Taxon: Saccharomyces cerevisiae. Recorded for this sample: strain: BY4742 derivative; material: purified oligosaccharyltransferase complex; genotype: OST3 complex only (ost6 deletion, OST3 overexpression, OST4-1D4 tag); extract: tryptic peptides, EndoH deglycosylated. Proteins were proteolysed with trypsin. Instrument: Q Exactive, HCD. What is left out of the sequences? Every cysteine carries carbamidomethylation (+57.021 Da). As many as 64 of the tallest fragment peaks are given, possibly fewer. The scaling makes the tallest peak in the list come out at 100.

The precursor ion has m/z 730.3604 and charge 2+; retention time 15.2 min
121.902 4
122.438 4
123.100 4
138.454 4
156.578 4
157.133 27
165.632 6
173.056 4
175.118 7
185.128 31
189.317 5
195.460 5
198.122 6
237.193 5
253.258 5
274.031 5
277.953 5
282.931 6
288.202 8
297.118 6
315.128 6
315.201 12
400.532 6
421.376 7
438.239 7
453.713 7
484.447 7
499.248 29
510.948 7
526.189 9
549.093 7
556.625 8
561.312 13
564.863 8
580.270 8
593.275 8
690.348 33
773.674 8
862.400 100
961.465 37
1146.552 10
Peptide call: ALENAVGDEGNSKR 99%
Chemical formula: C58H98N20O24; Share of listed intensity explained: 62%; Bond coverage: 7 of 13; Taxon: Saccharomyces cerevisiae; Observed mass: 1458.706 Da; Stretches of unproven order: A1-L2, N4-A5, G7-D8, G10-K13
Labelled peaks:
- y(1), 175.118
- y(5), 561.312
- y(6), 690.348
- y(8), 862.400
- y(9), 961.465
- y(11), 1146.552
- b(2), 185.128
- b(5), 499.248
- a(2), 157.133
- internal GD, 173.056
- internal ENA-H2O, 297.118
- internal ENA, 315.128